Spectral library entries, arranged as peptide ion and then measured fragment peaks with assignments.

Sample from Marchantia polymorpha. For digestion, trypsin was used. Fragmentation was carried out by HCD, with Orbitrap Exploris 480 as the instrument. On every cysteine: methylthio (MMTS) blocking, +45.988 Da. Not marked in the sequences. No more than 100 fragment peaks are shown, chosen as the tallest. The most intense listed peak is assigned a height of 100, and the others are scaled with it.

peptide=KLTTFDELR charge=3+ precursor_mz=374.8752
120.081;100 [imm. F]
532.272;35 [y4]
288.203;25 [y2]
175.119;19 [y1]
417.245;19 [y3]
129.102;11
426.270;10 [b4-H2O]
444.281;9 [b4]
408.260;7
399.234;7 [y3-H2O]
158.092;6 [y1-NH3]
245.077;6 [internal DE]
185.128;5
271.177;5 [y2-NH3]
514.261;5 [y4-H2O]
343.233;4 [b3]
167.118;4
185.165;4
242.186;4 [b2]
325.223;3 [b3-H2O]
536.289;3
679.340;3 [y5]
416.286;3 [a4]
635.359;3
535.286;3
217.082;3 [internal DE-CO]
197.164;3
204.634;3
290.113;2
175.086;2
197.128;2 [internal LT-H2O]
214.191;2 [a2]
382.245;2
224.176;2 [b2-H2O]
215.139;2 [internal LT]
200.139;2
156.113;2
225.160;2 [b2-NH3]
246.181;2
263.103;2 [internal FD]
200.121;2 [y3-H2O(2+)]
307.212;2
576.307;2
634.356;2
130.086;2
661.330;1 [y5-H2O]
203.103;1 [internal TT]
175.108;1 [internal TT-CO]
221.128;1
128.107;1
147.113;1
227.624;1
213.147;1
298.176;1
515.255;1
591.349;1 [b5]
191.626;1
181.061;1
286.176;1
315.238;1 [a3]
496.250;1
542.256;1
Posterior probability: 99%

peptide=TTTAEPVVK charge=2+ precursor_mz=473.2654
159.112;100
130.086;80 [y1-NH3]
758.377;68
175.107;67 [a2]
442.301;62 [y4]
743.428;60 [y7]
642.381;34 [y6]
643.346;32
203.102;31 [b2]
404.731;26
157.097;26
246.181;24 [y2]
147.112;23 [y1]
185.092;21 [b2-H2O]
197.128;18 [internal PV]
187.107;18
129.102;15 [y1-H2O]
296.196;14 [internal PVV]
529.307;13
571.344;12 [y5]
169.133;12 [internal PV-CO]
553.333;11 [y5-H2O]
173.092;10 [internal TA]
302.134;9
498.255;9
286.139;8 [b3-H2O]
442.246;8
145.097;8 [internal TA-CO]
575.314;7
159.076;7
648.318;6
265.158;6
175.118;6
586.330;6
844.476;6 [y8]
747.385;5
399.187;5 [internal TAEP]
141.065;5
422.722;5
155.081;4 [internal TA-H2O]
597.322;4
391.724;4
455.257;4
276.166;4
199.050;4
740.366;4
563.280;4
280.165;4
171.112;4
228.170;3 [y2-H2O]
432.254;3
227.102;3 [internal EP]
231.097;3
496.277;3
664.328;3
725.419;3 [y7-H2O]
256.128;3
268.129;3
442.197;3
470.259;3
397.208;3 [internal AEPV]
345.248;3 [y3]
242.113;3
367.162;3
468.209;3
638.315;3
433.244;2
376.220;2
199.107;2 [internal EP-CO]
214.119;2
284.124;2
127.087;2
240.134;2
298.140;2 [internal AEP]
379.234;2
224.102;2
688.400;2
425.237;2 [internal EPVV]
424.730;2
215.103;2
268.202;2
201.087;2 [internal AE]
808.460;2
646.326;2
339.167;2
512.285;2
447.257;2
167.081;2
357.177;2 [b4-H2O]
569.330;2
259.092;2
241.082;2
131.081;2
363.214;2 [y7-H2O(2+)]
480.244;2
326.172;2 [internal EPV]
139.086;2
372.219;2 [y7(2+)]
299.099;2
369.214;2
Posterior probability: 99%

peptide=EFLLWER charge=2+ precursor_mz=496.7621
603.324;100 [y4]
490.240;99 [y3]
716.408;71 [y5]
249.123;65 [a2]
175.119;41 [y1]
120.081;34 [imm. F]
231.112;34
304.161;26 [y2]
277.118;23 [b2]
201.123;16
159.091;14 [imm. W]
259.107;12 [b2-H2O]
372.191;9 [b3-H2O]
199.180;9 [internal LL-CO]
287.135;8 [y2-NH3]
473.214;7 [y3-NH3]
863.479;7 [y6]
456.188;6
227.175;5 [internal LL]
233.165;5 [internal FL-CO]
300.170;5 [internal LW]
316.128;4 [internal WE]
141.102;4
204.102;4
186.091;4
390.203;4 [b3]
344.195;4
269.125;4
229.118;4
455.205;3
136.076;3
700.386;3
272.176;3 [internal LW-CO]
586.300;3 [y4-NH3]
764.387;3
302.166;3 [y4(2+)]
266.125;3
261.159;2 [internal FL]
130.065;2
129.102;2
133.086;2
665.315;2
158.092;2 [y1-NH3]
249.140;2
472.276;2
294.147;2
490.174;2
601.312;2
135.080;2
249.106;2
293.161;2 [y4-H2O(2+)]
170.060;1
132.080;1
131.898;1
130.086;1
640.404;1
477.186;1
247.408;1
145.061;1
226.118;1
147.101;1
454.684;1
305.140;1
126.013;1
176.396;1
205.348;1
145.164;1
448.926;1
Posterior probability: 99%

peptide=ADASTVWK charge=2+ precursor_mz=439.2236
333.191;100 [y2]
141.066;98
159.076;87 [a2]
187.071;82 [b2]
691.376;63 [y6]
129.102;54 [y1-H2O]
855.402;51
620.339;43 [y5]
147.113;36 [y1]
806.403;34 [y7]
361.684;29
159.091;28 [imm. W]
130.086;26 [y1-NH3]
204.134;23
533.307;21 [y4]
136.075;20
585.302;18
432.260;17 [y3]
242.113;16 [internal AST-H2O]
341.180;14
173.128;13 [internal TV-CO]
316.165;12 [y2-NH3]
357.140;12
120.081;12
359.191;11 [internal ASTV]
456.207;11
235.144;10
270.144;10
351.202;9
258.108;9 [b3]
352.679;8
225.098;8
201.123;8 [internal TV]
288.171;8
788.392;8 [y7-H2O]
224.102;7
339.129;7
276.145;7
722.360;7
294.157;7
545.272;6
498.270;6
186.123;6
286.155;6 [internal VW]
298.154;6
475.285;6
260.123;6 [internal AST]
614.350;5
546.325;5
212.103;5
315.183;5 [y2-H2O]
576.254;5
673.361;5 [y6-H2O]
251.150;5
372.166;5
474.230;5 [internal STVW]
299.134;4
411.222;4
235.107;4
510.245;4
331.197;4
567.292;4
230.113;4 [a3]
422.209;4
197.128;4
418.229;4
346.223;4
170.060;3
381.187;3
563.250;3
187.107;3
364.234;3
375.150;3 [internal DAST]
854.391;3
281.123;3
169.133;3
256.092;3
517.276;3
324.145;3
292.663;3
698.363;3
131.081;3
258.160;3 [internal VW-CO]
704.348;3
519.234;3
157.097;3
319.160;3
584.317;3
327.129;3 [b4-H2O]
770.387;3
732.350;3
215.138;3
500.258;3
185.092;3
131.070;3
183.112;3 [internal TV-H2O]
175.119;3
189.087;2 [internal ST]
313.187;2
283.140;2
Posterior probability: 99%

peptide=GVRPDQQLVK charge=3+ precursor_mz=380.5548
201.123;100
129.102;64 [a2]
533.292;60
147.112;35 [y1]
234.144;26
130.086;19 [y1-NH3]
525.276;16 [b5]
333.212;14
201.087;13
229.118;13
369.188;12 [internal RPD]
246.181;12 [y2]
313.198;11 [b3]
462.255;11
274.187;8
542.303;8
183.112;8
185.165;6
483.771;6 [y8-NH3(2+)]
129.066;6
300.155;6
216.134;6
653.334;6 [b6]
157.096;5 [b2]
444.244;5
470.296;5 [y4-NH3]
141.102;5
359.265;5 [y3]
631.340;5
475.258;4
492.284;4 [y8(2+)]
175.118;4
781.394;4 [b7]
197.128;4
598.354;4 [y5-NH3]
497.242;4 [internal RPDQ]
239.150;4
173.092;3
625.299;3
389.213;3
156.102;3
502.298;3
387.186;3
218.150;3
547.272;3
515.282;3
660.357;3
187.107;3
721.359;2
738.391;2
328.683;2
213.087;2
386.214;2
608.277;2
363.687;2
214.154;2
820.431;2
487.323;2 [y4]
648.332;2
184.097;2
581.328;2
327.171;2 [b6(2+)]
254.162;2
285.202;2 [a3]
271.656;2
228.170;2 [y2-H2O]
646.344;2
809.461;2
201.132;2
240.097;2
469.311;2 [y4-H2O]
353.181;2
224.139;2
253.177;2
138.091;1
242.149;1
344.145;1
230.113;1
704.337;1
215.138;1
185.103;1
693.365;1
157.133;1
213.159;1
792.433;1
341.145;1 [internal PDQ]
837.456;1
613.328;1
318.166;1 [b6-H2O(2+)]
453.292;1
304.161;1
258.108;1
469.252;1
468.255;1 [internal VRPD]
341.218;1 [internal QLV]
211.107;1
670.362;1
803.403;1
185.128;1
351.176;1
Posterior probability: 99%

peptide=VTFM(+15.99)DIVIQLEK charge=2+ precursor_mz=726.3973
120.081;100 [imm. F]
957.559;59 [y8]
729.448;49 [y6]
214.086;33
630.381;31 [y5]
173.128;29 [a2]
201.123;28 [b2]
517.298;27 [y4]
1104.594;26 [y9]
221.128;22 [internal TF-CO]
1040.599;21 [y9-CH4SO]
129.102;20 [y1-H2O]
330.180;20 [b3-H2O]
410.138;20 [internal FM(+15.99)D]
842.534;19 [y7]
270.145;19
389.239;18 [y3]
136.075;17
1051.543;15
147.113;15 [y1]
500.268;14 [y4-NH3]
128.107;14
712.367;14
276.155;12 [y2]
295.111;12 [internal FM(+15.99)]
242.150;12 [internal IQ]
183.113;12 [b2-H2O]
263.070;12 [internal M(+15.99)D]
328.187;11 [internal DIV]
258.145;11 [y2-H2O]
495.227;10 [b4]
1187.666;10 [y10-CH4SO]
594.337;10
1251.665;9 [y10]
499.288;9 [y4-H2O]
523.220;9 [internal FM(+15.99)DI]
475.223;9 [internal M(+15.99)DIV]
511.184;8 [internal TFM(+15.99)D]
231.113;8 [internal TF-H2O]
130.086;8 [y1-NH3]
229.118;7 [internal DI]
376.154;7 [internal M(+15.99)DI]
723.335;7 [b6]
203.118;7
341.216;6 [internal VIQ]
412.221;6
249.124;6 [internal TF]
610.253;6 [b5]
200.139;5
355.233;5 [internal IQL]
155.118;5
243.134;5 [internal LE]
682.409;5
197.128;5
825.453;5
348.159;5
1352.721;5 [y11]
159.091;4
411.225;4
133.086;4
596.277;4
121.076;4
213.159;4 [internal IV]
622.290;4
327.131;4
1076.609;4
185.164;4 [internal IV-CO]
484.277;4 [internal IQLE]
219.150;4
1288.702;4
1008.934;4
215.139;4 [internal LE-CO]
327.167;4
288.154;4
346.140;4
175.118;4
187.145;3
183.148;3
340.188;3
822.410;3 [b7]
1181.566;3
169.097;3
348.191;3 [b3]
227.102;3
441.217;3
275.881;3
171.077;3
578.263;3
353.182;3 [internal QLE-H2O]
199.181;3
371.192;3 [internal QLE]
259.111;3
204.106;3
245.848;3
212.103;3
323.581;3
Posterior probability: 90%